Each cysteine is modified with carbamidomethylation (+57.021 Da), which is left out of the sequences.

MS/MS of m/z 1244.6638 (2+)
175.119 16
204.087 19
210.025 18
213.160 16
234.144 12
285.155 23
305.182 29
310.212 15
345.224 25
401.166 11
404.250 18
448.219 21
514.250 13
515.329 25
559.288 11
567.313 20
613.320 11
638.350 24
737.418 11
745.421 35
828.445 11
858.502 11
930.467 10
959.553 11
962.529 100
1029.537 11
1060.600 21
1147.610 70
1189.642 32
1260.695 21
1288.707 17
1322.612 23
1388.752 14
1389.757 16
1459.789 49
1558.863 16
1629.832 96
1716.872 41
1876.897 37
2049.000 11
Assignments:
234.144  y2
305.182  y3
404.250  y4
567.313  y5
638.350  y6
737.418  y7
962.529  y10
1147.610  y12
1260.695  y13
1388.752  y14
1459.789  y15
1558.863  y16
285.155  b3
930.467  b9
1029.537  b10
213.160  int. LV
559.288  int. PGAVAY
1389.757  y14 isotope
Interpretation: GNIINMSSLVAQIGQPGAVAYVASK [almost certain]
Formula: C109H182N30O34S
Calculated monoisotopic mass: 2487.3155 Da
Precursor error: -1.0 ppm
Explained intensity: 48%
Bond coverage: 13 of 24
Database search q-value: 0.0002
Residues the ladder does not order: G1-I3, I4-L9, G14-Q15, P16-A18, S24-K25

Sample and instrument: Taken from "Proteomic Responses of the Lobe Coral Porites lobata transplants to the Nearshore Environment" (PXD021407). Origin (species): Porites lobata. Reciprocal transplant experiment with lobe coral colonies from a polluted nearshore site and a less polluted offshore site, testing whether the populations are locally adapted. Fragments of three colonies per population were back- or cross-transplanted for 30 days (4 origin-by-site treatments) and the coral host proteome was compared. The protein sample was treated with trypsin for digestion. The spectra come from Q Exactive, and fragmentation was by HCD.